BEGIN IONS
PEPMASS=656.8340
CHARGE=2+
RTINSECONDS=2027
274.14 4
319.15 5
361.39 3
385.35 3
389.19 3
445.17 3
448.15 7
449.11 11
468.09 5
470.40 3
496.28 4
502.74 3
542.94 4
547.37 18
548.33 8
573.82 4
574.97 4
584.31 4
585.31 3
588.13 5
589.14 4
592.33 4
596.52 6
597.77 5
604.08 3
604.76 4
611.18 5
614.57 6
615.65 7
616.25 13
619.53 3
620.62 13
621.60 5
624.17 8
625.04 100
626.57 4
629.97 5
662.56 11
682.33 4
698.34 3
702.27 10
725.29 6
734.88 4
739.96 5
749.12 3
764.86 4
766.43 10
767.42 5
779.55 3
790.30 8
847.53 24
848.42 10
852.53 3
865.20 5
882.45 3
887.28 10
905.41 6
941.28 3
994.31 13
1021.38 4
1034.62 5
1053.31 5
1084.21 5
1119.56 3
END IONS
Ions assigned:
  361.39 y3
  547.37 y5
  662.56 y6
  790.30 y7
  847.53 y8
  994.31 y9
  319.15 b2
  766.43 b6
  449.11 b3-NH3
  548.33 y5 isotope
  767.42 b6 isotope
Possible identities:
- (cam)-M(ox)NFGKDVSTLK (confidence 70%)
Observed mass: 1311.653 Da

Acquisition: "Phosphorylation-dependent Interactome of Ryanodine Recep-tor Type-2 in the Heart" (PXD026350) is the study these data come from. Organism: Mus musculus. Experimental condition: material: heart ventricle lysate. Peptides were produced with trypsin as the protease. Fragmentation: CID; instrument: LTQ Orbitrap Discovery. Fragment masses are of low resolution, good to about 0.5 m/z.